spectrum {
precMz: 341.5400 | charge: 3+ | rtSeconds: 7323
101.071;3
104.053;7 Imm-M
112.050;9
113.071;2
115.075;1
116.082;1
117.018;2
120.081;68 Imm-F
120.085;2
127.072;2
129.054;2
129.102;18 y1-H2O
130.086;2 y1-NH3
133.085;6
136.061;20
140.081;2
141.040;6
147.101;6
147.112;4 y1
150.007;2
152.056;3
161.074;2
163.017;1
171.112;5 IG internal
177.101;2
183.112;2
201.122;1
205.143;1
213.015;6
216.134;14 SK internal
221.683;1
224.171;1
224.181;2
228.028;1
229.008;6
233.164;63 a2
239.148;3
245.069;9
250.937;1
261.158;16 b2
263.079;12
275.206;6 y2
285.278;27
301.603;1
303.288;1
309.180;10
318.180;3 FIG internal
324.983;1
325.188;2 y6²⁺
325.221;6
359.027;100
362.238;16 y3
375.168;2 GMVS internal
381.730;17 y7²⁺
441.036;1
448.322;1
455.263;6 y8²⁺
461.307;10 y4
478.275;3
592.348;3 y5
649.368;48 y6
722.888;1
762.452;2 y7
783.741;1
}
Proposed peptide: LFIGMVSKK
Estimated confidence: 99%
Modifications: none; Chemical formula: C48H83N11O11S; Theoretical neutral mass: 1021.5994 Da; Precursor mass error: -1.2 ppm; Explained intensity: 53%; Bonds covered: 8 of 8; Protein: CUGBP Elav-like family member 2 (CELF2, O95319); Observed mass: 1021.598 Da

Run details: Biological source: Homo sapiens. The sample: strain: K562; material: nuclei; treatment: UV crosslinking; dose: 0.4 J/cm2 UVC; extract: serial poly(A) RNA interactome capture; method: nanoLC-MS/MS Q Exactive Plus, data-dependent; fraction: unfractionated. Enzymatic digestion was performed using trypsin. Fragmentation technique: HCD.